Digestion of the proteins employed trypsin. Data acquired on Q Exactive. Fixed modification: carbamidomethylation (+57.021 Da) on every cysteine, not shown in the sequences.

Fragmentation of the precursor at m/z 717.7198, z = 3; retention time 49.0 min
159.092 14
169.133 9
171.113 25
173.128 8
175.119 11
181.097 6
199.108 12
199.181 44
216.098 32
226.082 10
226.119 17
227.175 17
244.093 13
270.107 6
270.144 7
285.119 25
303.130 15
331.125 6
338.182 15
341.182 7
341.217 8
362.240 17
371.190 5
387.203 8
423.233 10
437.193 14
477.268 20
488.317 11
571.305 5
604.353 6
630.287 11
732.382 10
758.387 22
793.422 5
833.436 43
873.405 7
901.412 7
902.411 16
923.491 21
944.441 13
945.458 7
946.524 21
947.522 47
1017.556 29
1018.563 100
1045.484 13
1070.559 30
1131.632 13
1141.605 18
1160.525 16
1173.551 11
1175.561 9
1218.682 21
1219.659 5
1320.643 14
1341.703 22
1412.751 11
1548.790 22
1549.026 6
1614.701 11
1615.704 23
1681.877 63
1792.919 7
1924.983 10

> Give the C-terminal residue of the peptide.
K (lysine).

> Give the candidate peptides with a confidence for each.
IINEPTAASLAFGFNKDSKK
Conf.: 99%

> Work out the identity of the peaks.
199.18 (a2); 227.18 (b2); 270.14 (int. PTA); 341.18 (int. PTAA); 341.22 (b3); 362.24 (y3); 477.27 (y4); 571.31 (y10 2+); 793.42 (b8-NH3); 923.49 (y8); 1070.56 (y9); 1141.61 (y10); 1341.70 (y12); 1412.75 (y13); 1681.88 (y16); 1792.92 (y17-H2O); 1924.98 (y18)
Apparently also in the isolation window: TNSIAITEDVTIR, charge 2, m/z 716.89; its peaks: 175.12 (y1); 216.10 (b2); 303.13 (b3); 488.32 (y4); 833.44 (y7); 946.52 (y8); 1017.56 (y9)